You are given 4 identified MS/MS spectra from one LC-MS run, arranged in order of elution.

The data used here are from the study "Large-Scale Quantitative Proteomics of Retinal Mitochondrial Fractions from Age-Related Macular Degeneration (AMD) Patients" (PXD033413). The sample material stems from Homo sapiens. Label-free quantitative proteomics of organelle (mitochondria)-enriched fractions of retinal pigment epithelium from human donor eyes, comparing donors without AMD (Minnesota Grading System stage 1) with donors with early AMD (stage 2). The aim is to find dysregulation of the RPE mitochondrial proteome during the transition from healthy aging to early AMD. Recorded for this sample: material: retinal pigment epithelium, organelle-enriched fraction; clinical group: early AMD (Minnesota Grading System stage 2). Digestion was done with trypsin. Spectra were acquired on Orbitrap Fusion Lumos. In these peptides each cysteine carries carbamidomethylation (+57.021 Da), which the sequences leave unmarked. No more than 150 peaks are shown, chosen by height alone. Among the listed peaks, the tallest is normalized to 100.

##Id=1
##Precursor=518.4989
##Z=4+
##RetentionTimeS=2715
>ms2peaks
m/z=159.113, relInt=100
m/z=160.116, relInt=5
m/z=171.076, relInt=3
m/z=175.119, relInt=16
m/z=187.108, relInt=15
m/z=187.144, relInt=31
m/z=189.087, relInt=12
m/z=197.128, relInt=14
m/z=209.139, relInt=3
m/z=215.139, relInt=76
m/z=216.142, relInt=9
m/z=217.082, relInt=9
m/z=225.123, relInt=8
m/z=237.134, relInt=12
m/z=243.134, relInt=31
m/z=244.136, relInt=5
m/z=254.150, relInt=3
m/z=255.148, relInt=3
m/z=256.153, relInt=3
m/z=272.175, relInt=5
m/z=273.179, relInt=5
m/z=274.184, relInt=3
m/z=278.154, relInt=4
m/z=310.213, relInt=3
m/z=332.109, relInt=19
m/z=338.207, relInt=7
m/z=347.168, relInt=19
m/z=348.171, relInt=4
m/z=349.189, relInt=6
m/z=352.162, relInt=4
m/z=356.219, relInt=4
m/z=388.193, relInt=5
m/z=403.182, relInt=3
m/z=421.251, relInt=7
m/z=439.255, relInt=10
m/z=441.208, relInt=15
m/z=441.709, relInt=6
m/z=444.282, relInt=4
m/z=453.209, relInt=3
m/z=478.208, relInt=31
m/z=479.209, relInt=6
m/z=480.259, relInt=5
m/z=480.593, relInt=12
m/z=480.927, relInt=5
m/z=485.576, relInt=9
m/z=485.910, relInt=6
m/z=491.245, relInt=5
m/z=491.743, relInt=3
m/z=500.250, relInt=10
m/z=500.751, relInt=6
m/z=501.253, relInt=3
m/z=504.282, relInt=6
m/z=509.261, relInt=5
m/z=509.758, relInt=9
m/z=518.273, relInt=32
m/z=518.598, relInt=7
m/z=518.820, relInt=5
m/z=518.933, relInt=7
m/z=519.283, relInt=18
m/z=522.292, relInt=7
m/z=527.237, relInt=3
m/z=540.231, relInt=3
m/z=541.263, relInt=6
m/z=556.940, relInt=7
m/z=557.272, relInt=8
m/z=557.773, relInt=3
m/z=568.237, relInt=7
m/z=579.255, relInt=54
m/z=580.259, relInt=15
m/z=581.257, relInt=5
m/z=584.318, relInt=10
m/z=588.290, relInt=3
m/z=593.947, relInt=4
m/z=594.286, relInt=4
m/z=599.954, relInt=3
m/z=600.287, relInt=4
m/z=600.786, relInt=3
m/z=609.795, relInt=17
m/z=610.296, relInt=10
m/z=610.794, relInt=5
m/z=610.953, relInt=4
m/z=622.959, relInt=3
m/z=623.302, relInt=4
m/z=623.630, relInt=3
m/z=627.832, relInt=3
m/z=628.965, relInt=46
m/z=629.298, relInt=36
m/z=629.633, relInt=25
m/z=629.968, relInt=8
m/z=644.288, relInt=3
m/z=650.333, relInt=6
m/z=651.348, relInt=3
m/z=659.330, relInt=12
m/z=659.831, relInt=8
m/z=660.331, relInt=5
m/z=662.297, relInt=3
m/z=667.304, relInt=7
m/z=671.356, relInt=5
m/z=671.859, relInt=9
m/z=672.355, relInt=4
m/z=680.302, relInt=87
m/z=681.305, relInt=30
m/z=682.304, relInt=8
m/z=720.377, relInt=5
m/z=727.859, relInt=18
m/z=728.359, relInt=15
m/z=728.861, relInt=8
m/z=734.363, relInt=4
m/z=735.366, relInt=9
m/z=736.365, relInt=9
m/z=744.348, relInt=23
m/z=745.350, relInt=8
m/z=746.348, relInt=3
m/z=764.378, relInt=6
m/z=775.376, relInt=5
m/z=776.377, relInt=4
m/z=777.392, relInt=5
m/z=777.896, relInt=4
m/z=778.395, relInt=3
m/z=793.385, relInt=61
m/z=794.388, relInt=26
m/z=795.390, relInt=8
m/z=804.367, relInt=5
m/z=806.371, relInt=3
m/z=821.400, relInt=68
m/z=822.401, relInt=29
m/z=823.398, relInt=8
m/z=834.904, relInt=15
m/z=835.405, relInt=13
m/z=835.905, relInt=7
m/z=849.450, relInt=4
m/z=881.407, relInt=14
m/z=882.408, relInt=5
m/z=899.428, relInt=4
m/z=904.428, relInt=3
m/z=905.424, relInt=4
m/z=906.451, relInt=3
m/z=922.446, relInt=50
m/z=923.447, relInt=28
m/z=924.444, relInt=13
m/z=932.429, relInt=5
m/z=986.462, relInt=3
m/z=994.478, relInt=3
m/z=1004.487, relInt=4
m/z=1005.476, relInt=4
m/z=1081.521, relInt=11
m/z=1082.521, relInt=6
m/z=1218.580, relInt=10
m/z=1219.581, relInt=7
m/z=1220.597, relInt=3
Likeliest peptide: SVSEDVHVHSLHCYFVR
Confidence: 0.99
Other candidates: n/a
Modifications: only the fixed ones
Formula: C91H135N27O27S
Calculated monoisotopic mass: 2069.9741 Da
Precursor neutral mass: 2069.966 Da
Interpreted peaks:
159.113  a_2+
628.965  y_15+++
629.298  y_15+++ isotope
629.633  y_15+++ 2nd isotope
744.348  y_5+
332.109  SED internal
727.859  y_11++
609.795  y_9++
175.119  y_1+
834.904  y_13++
187.108  b_2+
441.208  y_6++
728.359  y_11++ isotope
881.407  y_6+
835.405  y_13++ isotope
659.330  y_10++
1081.521  y_8+
584.318  y_4+
1218.580  y_9+
610.296  y_9++ isotope
485.576  y_11+++
659.831  y_10++ isotope
629.968  y_15+++ 3rd isotope
557.272  y_13+++ isotope
728.861  y_11++ 2nd isotope
745.350  y_5+ isotope
556.940  y_13+++
835.905  y_13++ 2nd isotope
1219.581  y_9+ isotope
421.251  y_3+
1082.521  y_8+ isotope
441.709  y_6++ isotope
485.910  y_11+++ isotope
541.263  y_8++
160.116  a_2+ isotope
882.408  y_6+ isotope
660.331  y_10++ 2nd isotope
777.392  y_12++
610.794  y_9++ 2nd isotope
600.287  y_14+++ isotope
777.896  y_12++ isotope
352.162  DVH internal
899.428  y_14++
599.954  y_14+++
778.395  y_12++ 2nd isotope
403.182  b_4+
746.348  y_5+ 2nd isotope
Looks chimeric with: ITGNMGLAMK, 2+, precursor 518.27. Ions: b_2+ 215.139, y_2+ 278.154, y_3+ 349.189, y_6+ 650.333, y_7+ 764.378, y_8+ 821.400, y_9+ 922.446

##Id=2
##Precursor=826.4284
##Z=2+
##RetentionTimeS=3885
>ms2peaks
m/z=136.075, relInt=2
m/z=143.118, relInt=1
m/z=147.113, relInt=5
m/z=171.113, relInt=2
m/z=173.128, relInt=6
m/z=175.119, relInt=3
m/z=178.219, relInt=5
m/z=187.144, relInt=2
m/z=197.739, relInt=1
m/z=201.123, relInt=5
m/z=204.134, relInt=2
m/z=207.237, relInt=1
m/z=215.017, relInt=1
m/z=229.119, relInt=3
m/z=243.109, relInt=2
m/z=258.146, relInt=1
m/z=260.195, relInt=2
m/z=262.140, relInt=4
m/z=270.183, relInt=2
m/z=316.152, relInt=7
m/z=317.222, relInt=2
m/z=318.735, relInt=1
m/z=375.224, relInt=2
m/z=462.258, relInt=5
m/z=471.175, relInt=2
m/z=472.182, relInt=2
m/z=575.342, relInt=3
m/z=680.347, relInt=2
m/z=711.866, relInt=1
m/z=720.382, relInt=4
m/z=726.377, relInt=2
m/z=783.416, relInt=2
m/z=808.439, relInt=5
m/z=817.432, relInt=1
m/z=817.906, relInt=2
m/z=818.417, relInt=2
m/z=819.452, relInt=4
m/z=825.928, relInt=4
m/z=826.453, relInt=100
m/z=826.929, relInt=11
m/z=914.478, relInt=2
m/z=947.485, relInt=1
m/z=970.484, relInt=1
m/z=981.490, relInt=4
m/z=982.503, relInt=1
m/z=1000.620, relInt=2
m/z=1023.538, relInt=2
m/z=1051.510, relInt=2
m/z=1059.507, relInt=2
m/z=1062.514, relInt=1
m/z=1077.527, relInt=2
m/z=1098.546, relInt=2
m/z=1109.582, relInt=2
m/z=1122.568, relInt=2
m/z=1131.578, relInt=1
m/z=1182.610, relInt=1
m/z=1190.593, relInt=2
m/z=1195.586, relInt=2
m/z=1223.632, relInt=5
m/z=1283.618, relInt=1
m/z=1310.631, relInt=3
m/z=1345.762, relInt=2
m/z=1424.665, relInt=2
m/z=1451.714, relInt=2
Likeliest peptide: SLDLNKNEYLSLDK
Confidence: 0.99
Other candidates: n/a
Modifications: none
Formula: C72H118N18O26
Calculated monoisotopic mass: 1650.8465 Da
Precursor neutral mass: 1650.842 Da
Interpreted peaks:
316.152  b_3+
173.128  a_2+
147.113  y_1+
462.258  y_4+
201.123  b_2+
1223.632  y_10+
720.382  y_6-H2O+
262.140  y_2+
981.490  y_8+
575.342  y_5+
229.119  LD internal
1109.582  y_9+
136.075  immonium Y
375.224  y_3+
1059.507  b_9-H2O+
817.906  parent-NH3++
726.377  y_12++
1077.527  b_9+
1190.593  b_10+
817.432  parent-H2O++

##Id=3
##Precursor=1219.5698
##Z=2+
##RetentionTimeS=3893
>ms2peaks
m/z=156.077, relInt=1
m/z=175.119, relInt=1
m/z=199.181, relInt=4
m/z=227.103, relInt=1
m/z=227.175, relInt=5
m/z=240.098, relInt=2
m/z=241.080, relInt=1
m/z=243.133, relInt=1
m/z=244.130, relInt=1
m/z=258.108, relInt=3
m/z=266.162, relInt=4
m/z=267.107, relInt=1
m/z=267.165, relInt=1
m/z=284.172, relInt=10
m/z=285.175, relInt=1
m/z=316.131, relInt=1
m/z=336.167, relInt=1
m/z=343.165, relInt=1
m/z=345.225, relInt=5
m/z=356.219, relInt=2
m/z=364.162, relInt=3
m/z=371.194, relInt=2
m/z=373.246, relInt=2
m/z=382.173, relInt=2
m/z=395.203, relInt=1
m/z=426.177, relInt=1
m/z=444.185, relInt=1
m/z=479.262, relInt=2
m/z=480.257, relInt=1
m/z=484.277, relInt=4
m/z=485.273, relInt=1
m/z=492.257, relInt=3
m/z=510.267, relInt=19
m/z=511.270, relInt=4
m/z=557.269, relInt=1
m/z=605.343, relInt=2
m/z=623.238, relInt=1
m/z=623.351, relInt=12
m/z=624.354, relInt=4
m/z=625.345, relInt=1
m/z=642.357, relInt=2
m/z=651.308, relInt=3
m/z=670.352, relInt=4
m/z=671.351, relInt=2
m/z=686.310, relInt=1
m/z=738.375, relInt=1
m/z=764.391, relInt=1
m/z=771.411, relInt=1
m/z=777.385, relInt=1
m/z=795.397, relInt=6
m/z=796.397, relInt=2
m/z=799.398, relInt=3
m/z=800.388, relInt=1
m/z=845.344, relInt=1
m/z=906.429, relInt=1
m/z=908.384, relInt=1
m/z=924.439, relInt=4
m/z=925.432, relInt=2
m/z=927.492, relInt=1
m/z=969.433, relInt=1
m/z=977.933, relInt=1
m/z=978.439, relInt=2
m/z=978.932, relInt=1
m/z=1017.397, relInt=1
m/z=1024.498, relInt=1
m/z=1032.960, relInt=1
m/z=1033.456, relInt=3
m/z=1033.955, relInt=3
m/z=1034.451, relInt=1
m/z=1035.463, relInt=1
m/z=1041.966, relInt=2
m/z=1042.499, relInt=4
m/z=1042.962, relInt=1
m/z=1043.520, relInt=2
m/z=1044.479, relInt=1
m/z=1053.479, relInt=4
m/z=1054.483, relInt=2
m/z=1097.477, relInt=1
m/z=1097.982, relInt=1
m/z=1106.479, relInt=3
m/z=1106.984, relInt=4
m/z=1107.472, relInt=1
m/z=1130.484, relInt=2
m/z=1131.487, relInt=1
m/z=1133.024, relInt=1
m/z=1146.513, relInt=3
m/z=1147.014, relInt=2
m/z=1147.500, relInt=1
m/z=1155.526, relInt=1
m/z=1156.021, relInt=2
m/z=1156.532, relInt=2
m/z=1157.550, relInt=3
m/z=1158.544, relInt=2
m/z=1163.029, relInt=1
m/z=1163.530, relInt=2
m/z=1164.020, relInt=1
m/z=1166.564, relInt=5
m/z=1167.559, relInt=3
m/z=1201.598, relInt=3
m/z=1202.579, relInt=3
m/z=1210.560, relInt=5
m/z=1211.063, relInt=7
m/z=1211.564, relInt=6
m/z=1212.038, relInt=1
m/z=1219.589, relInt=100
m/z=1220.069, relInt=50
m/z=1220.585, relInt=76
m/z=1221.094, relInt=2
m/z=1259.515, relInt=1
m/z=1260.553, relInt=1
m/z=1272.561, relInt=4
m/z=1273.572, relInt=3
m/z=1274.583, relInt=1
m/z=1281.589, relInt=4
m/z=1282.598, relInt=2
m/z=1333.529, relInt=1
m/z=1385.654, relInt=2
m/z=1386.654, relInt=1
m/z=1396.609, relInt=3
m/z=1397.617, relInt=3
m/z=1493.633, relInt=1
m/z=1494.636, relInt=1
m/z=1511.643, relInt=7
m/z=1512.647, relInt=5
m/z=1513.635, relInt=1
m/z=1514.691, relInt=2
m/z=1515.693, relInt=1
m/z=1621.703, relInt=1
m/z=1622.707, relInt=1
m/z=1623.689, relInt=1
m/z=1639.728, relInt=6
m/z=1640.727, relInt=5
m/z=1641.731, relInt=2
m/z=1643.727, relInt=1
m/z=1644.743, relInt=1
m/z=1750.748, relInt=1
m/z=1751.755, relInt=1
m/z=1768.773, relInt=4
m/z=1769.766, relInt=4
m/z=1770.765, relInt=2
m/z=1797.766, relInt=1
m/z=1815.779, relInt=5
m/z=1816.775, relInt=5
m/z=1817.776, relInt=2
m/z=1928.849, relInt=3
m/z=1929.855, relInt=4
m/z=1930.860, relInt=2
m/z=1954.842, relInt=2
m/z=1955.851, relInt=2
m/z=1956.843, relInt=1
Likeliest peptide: LLEQWEKDDDIEEGDLPEHK
Confidence: 0.99
Other candidates: n/a
Modifications: none
Formula: C106H160N26O40
Calculated monoisotopic mass: 2437.1285 Da
Precursor neutral mass: 2437.125 Da
Interpreted peaks:
510.267  y_4+
623.351  y_5+
284.172  y_2+
1211.063  parent-H2O++ isotope
1511.643  y_13+
1639.728  y_14+
1211.564  parent-H2O++ 2nd isotope
795.397  y_7+
1166.564  y_10+
1640.727  y_14+ isotope
1512.647  y_13+ isotope
1816.775  b_15+ isotope
1210.560  parent-H2O++
1815.779  b_15+
227.175  b_2+
511.270  y_4+ isotope
266.162  y_2-H2O+
199.181  a_2+
1272.561  b_10+
924.439  y_8+
484.277  b_4+
1053.479  y_9+
1929.855  b_16+ isotope
1769.766  y_15+ isotope
1768.773  y_15+
1042.499  b_8+
1106.984  y_18++ isotope
670.352  b_5+
624.354  y_5+ isotope
1281.589  y_11+
1396.609  y_12+
1167.559  y_10+ isotope
799.398  b_6+
1157.550  b_9+
1928.849  b_16+
1273.572  b_10+ isotope
1033.456  y_17-NH3++
364.162  PEH internal
1397.617  y_12+ isotope
492.257  y_4-H2O+
258.108  EQ internal
1146.513  b_19++
1033.955  y_17-NH3++ isotope
1106.479  y_18++
356.219  b_3+
1770.765  y_15+ 2nd isotope
1054.483  y_9+ isotope
796.397  y_7+ isotope
1954.842  y_16+
1282.598  y_11+ isotope
1147.014  b_19++ isotope
1514.691  b_12+
605.343  y_5-H2O+
1955.851  y_16+ isotope
978.439  y_16++ isotope
1385.654  b_11+
1163.530  y_19++ isotope
1817.776  b_15+ 2nd isotope
1930.860  b_16+ 2nd isotope
371.194  LEQ internal
642.357  a_5+
671.351  b_5+ isotope
1041.966  y_17++
1158.544  b_9+ isotope
240.098  EQ-H2O internal
1641.731  y_14+ 2nd isotope
1097.477  y_18-H2O++
1622.707  y_14-NH3+
1035.463  y_9-H2O+
977.933  y_16++
1034.451  y_17-NH3++ 2nd isotope
927.492  b_7+
1494.636  y_13-NH3+
1750.748  y_15-H2O+
1644.743  b_13+ isotope
1515.693  b_12+ isotope
1956.843  y_16+ 2nd isotope
444.185  EQW internal
1097.982  y_18-H2O++ isotope
1493.633  y_13-H2O+
1024.498  b_8-H2O+
738.375  y_6+
969.433  y_16-NH3++
1163.029  y_19++
285.175  y_2+ isotope
1643.727  b_13+
1032.960  y_17-H2O++
1621.703  y_14-H2O+
557.269  LEQW internal
1386.654  b_11+ isotope
1797.766  b_15-H2O+
1274.583  b_10+ 2nd isotope
243.133  LE internal
267.107  EH internal
1751.755  y_15-H2O+ isotope
395.203  y_3-H2O+
426.177  EQW-H2O internal
906.429  y_8-H2O+
227.103  PE internal
267.165  y_2-H2O+ isotope
777.385  y_7-H2O+
908.384  b_15++
244.130  KD internal

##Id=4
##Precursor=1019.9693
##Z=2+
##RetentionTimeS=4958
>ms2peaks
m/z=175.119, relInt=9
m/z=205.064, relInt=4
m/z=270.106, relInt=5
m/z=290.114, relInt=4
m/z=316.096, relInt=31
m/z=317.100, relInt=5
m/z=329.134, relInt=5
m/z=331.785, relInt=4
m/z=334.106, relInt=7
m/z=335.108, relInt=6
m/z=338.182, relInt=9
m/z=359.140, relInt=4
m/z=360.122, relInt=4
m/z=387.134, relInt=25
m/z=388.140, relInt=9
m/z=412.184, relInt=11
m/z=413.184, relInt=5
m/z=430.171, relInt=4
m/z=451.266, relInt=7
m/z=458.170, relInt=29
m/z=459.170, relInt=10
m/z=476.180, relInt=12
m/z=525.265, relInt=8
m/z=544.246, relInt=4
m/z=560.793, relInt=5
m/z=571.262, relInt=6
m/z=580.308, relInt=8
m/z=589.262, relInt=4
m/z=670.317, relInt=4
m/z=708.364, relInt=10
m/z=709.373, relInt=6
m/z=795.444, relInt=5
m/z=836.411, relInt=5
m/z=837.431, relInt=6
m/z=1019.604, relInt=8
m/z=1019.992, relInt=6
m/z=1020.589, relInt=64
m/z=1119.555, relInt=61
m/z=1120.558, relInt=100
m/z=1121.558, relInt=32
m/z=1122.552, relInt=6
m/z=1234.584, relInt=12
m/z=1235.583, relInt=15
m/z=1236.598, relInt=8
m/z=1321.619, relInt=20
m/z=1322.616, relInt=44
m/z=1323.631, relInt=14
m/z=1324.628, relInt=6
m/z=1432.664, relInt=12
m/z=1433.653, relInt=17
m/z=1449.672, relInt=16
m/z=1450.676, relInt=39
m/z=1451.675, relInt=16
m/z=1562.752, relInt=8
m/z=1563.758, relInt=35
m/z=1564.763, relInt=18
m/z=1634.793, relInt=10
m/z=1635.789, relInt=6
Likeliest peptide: EGM[Oxidation]AALQSDPWQQELYR isolated at M+1
Confidence: 0.90
Other candidates: n/a
Modifications: oxidation on M3
Formula: C88H132N24O30S
Calculated monoisotopic mass: 2036.9262 Da
Precursor neutral mass: 2037.924 Da (M+1 peak)
Interpreted peaks:
1120.558  y_8+ isotope
1119.555  y_8+
1322.616  y_10+ isotope
1450.676  y_11+ isotope
1563.758  y_12+ isotope
1121.558  y_8+ 2nd isotope
316.096  b_3-H2O+
458.170  b_5-H2O+
387.134  b_4-H2O+
1321.619  y_10+
1564.763  y_12+ 2nd isotope
1451.675  y_11+ 2nd isotope
1449.672  y_11+
1235.583  y_9+ isotope
476.180  b_5+
1234.584  y_9+
412.184  b_5-CH4SO+
708.364  y_5+
459.170  b_5-H2O+ isotope
338.182  y_2+
175.119  y_1+
388.140  b_4-H2O+ isotope
525.265  b_6-CH4SO+
1562.752  y_12+
580.308  y_4+
451.266  y_3+
334.106  b_3+
1122.552  y_8+ 3rd isotope
709.373  y_5+ isotope
317.100  b_3-H2O+ isotope
413.184  b_5-CH4SO+ isotope
270.106  b_3-CH4SO+
589.262  b_6+
205.064  GM[Oxidation] internal
290.114  M[Oxidation]AA internal